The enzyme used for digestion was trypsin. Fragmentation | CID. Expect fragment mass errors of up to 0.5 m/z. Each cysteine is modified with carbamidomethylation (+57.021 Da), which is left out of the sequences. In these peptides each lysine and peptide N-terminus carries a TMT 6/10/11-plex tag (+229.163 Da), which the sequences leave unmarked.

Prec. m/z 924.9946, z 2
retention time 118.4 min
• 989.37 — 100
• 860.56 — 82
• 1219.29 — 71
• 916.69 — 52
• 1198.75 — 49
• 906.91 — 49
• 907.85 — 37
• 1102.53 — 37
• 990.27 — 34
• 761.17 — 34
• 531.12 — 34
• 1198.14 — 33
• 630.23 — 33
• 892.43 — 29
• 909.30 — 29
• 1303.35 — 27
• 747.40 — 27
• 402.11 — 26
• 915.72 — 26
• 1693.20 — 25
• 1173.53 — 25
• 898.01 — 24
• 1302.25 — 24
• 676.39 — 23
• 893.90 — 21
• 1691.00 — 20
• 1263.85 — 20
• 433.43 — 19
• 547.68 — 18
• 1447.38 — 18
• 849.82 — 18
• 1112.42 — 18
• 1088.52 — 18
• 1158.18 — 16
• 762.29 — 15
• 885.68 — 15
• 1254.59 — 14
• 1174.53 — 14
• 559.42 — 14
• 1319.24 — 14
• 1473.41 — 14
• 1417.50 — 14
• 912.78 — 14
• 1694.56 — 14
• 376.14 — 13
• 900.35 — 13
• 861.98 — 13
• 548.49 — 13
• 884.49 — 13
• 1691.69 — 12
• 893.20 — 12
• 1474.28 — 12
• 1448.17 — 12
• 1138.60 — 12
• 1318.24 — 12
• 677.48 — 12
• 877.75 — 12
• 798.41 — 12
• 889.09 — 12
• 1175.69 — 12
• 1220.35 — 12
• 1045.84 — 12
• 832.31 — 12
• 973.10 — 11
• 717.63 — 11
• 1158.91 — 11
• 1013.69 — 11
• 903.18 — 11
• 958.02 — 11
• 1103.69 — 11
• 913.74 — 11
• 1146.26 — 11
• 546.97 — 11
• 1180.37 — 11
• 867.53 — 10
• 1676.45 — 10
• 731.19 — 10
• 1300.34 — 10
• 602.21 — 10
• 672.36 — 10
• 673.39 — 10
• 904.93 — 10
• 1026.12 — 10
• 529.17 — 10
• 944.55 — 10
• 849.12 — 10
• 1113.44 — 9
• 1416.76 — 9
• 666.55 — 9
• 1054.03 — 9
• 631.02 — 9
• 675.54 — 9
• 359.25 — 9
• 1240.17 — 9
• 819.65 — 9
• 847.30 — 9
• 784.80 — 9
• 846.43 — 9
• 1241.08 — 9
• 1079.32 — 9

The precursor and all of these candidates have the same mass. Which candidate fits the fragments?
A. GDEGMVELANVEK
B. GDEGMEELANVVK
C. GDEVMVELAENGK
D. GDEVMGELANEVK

Answer: C
Ion matches (b and y): 7 for A, 7 for B, 20 for C and 10 for D.

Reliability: secure
Peaks accounted for:
989.37	y7 or b7
860.56	y6
1219.29	y9
916.69	precursor-NH3++
1102.53	b8
761.17	b5
531.12	b3
630.23	b4
747.40	y5
402.11	b2
1173.53	b9
676.39	y4
1088.52	y8
762.29	b5 M+1
1174.53	b9 M+1
1473.41	b12
376.14	y1
1474.28	b12 M+1
677.48	y4 M+1
1220.35	y9 M+1
1103.69	b8 M+1
602.21	a4
529.17	y3-H2O
1416.76	b11